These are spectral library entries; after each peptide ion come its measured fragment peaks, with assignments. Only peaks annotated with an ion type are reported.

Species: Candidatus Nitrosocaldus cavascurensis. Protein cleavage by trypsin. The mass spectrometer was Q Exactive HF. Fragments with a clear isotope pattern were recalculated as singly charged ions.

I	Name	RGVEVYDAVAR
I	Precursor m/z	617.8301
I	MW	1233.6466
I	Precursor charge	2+
1234.651 999 = parent;
1078.551 23 = y10;
1060.539 20 = b10;
989.500 14 = b9;
890.436 21 = b8;
793.419 11 = y7;
416.261 70 = y4;
229.129 14 = y2-NH3;
175.119 50 = y1;
157.108 10 = y1-H2O;
136.076 175 = immonium Y
Posterior probability: 99%

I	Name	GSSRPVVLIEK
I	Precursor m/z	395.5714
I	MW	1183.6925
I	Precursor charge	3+
1040.646 157 = y9;
683.381 53 = b7;
584.314 123 = b6;
564.345 31 = y10++;
556.319 120 = a6;
502.322 86 = y4;
389.239 71 = y3;
388.193 28 = b4;
276.155 103 = y2;
258.145 85 = y2-H2O;
147.113 999 = y1;
145.061 38 = b2;
130.086 680 = y1-NH3;
129.102 619 = y1-H2O;
117.066 61 = a2;
102.055 21 = immonium E;
101.108 28 = immonium K;
86.097 468 = immonium L/I;
84.081 411 = immonium K-NH3
Posterior probability: 99%

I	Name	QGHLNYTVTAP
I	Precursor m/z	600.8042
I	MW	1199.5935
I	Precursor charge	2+
996.487 239 = b9-H2O;
913.448 75 = b8;
895.440 84 = b8-H2O;
814.383 321 = b7;
796.370 395 = b7-H2O;
713.336 154 = b6;
696.310 111 = b6-NH3;
550.275 41 = b5;
533.248 69 = b5-NH3;
532.263 27 = b5-H2O;
448.224 30 = b8-H2O++;
436.230 44 = b4;
357.174 26 = b6++;
323.146 49 = b3;
306.120 29 = b3-NH3;
201.123 47 = int. TV;
187.108 221 = y2;
183.113 86 = int. TV-H2O;
173.129 86 = int. TV-CO;
173.092 49 = int. TA;
145.097 33 = int. TA-CO;
136.076 128 = immonium Y;
116.071 999 = y1;
110.072 63 = immonium H;
101.071 73 = a1;
86.097 186 = immonium L/I;
84.045 39 = immonium Q-NH3
Posterior probability: 99%

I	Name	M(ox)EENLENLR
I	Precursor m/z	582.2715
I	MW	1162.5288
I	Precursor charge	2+
1016.500 254 = y8;
998.485 111 = y8-H2O;
887.458 999 = y7;
870.439 134 = y7-NH3;
869.448 98 = y7-H2O;
758.415 983 = y6;
741.389 115 = y6-NH3;
644.372 463 = y5;
550.766 82 = parent-CH4SO++ isotope;
550.272 333 = parent-CH4SO++;
531.289 660 = y4;
513.280 75 = y4-H2O;
486.221 65 = int. EENL;
406.127 192 = b3;
402.246 377 = y3;
357.177 111 = int. ENL;
342.130 121 = b3-CH4SO;
288.202 124 = y2;
277.085 364 = b2;
259.075 190 = b2-H2O;
249.090 423 = a2;
244.093 187 = int. EN;
243.134 322 = int. LE;
226.082 75 = int. EN-H2O;
215.139 534 = int. LE-CO;
213.087 104 = b2-CH4SO;
175.119 365 = y1;
102.055 154 = immonium E;
87.056 81 = immonium N;
86.097 933 = immonium L/I;
84.045 113 = immonium E-H2O
Posterior probability: 99%

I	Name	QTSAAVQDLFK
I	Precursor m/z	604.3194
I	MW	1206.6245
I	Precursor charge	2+
978.524 823 = y9;
896.443 177 = b9-H2O;
891.492 351 = y8;
820.455 999 = y7;
783.362 464 = b8-H2O;
749.419 939 = y6;
650.351 647 = y5;
633.326 129 = y5-NH3;
632.340 119 = y5-H2O;
522.292 315 = y4;
442.192 217 = b5-NH3;
441.209 113 = b5-H2O;
407.265 316 = y3;
371.156 533 = b4-NH3;
370.171 108 = b4-H2O;
357.176 122 = int. QDL;
343.161 316 = int. VQD;
300.119 216 = b3-NH3;
294.181 485 = y2;
244.093 118 = int. QD;
230.113 381 = b2;
229.118 168 = int. DL;
213.087 192 = b2-NH3;
212.103 370 = b2-H2O;
202.118 171 = a2;
201.123 119 = int. DL-CO;
159.076 161 = int. SA;
147.113 546 = y1;
130.086 170 = y1-NH3;
129.102 286 = y1-H2O;
120.081 666 = immonium F;
101.071 275 = a1;
86.097 892 = immonium L/I;
84.081 246 = immonium K-NH3;
84.045 209 = immonium Q-NH3
Posterior probability: 99%